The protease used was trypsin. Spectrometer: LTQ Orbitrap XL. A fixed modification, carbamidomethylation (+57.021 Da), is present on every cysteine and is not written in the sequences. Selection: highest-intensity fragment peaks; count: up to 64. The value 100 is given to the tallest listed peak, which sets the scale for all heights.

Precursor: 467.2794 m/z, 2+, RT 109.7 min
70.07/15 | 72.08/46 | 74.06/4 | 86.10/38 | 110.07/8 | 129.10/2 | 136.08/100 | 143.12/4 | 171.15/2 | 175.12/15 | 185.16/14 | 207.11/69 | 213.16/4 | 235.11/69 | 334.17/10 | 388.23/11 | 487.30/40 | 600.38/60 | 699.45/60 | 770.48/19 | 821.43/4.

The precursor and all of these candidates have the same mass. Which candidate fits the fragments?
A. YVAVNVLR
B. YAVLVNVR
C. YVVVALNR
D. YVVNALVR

B - YAVLVNVR.

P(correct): 99%
Identified fragments:
72.08	immonium V
86.10	immonium L/I
136.08	immonium Y
175.12	y(1)
185.16	int(VL-CO)
207.11	a(2)
213.16	int(VL)
235.11	b(2)
334.17	b(3)
388.23	y(3)
487.30	y(4)
600.38	y(5)
699.45	y(6)
770.48	y(7)